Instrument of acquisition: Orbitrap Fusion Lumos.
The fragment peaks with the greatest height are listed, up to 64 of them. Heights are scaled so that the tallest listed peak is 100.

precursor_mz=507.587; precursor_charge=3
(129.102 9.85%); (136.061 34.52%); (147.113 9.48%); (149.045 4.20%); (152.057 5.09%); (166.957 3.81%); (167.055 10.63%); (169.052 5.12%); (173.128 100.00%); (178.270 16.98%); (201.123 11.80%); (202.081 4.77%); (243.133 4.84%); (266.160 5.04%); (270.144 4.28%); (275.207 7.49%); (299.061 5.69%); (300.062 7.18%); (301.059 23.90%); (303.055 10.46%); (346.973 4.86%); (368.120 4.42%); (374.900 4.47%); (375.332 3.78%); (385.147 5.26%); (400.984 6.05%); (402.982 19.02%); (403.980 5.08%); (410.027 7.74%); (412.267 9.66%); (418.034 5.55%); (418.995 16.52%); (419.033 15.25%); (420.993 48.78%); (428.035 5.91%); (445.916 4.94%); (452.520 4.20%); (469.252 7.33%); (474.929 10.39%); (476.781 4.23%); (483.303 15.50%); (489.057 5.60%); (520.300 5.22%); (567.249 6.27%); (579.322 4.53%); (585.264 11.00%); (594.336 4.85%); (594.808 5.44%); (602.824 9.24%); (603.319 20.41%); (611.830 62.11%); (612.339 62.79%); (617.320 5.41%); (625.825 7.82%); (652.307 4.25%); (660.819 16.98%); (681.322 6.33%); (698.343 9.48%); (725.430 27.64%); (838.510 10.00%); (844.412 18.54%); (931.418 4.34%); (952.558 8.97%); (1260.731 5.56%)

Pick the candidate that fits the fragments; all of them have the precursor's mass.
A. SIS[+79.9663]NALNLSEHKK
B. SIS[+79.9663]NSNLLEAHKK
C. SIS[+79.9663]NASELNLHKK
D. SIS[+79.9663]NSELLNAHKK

Best fit: B
Ion matches (b and y): 7 for A, 13 for B, 7 for C and 10 for D.

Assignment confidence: highly likely
Fragment matches:
* 129.102 = y1-H2O+
* 147.113 = y1+
* 173.128 = a2+
* 201.123 = b2+
* 202.081 = int(NS)
* 243.133 = int(LE)
* 266.160 = int(HK)
* 270.144 = b3-H3PO4+
* 275.207 = y2+
* 368.120 = b3+
* 412.267 = y3+
* 474.929 = prec-H3PO4+++
* 476.781 = y8++
* 483.303 = y4+
* 520.300 = y9++
* 585.264 = b6-H3PO4+
* 594.336 = y5-H2O+
* 611.830 = y11-H3PO4++
* 612.339 = y5+
* 652.307 = y11-NH3++
* 660.819 = y11++
* 698.343 = b7-H3PO4+
* 725.430 = y6+
* 838.510 = y7+
* 952.558 = y8+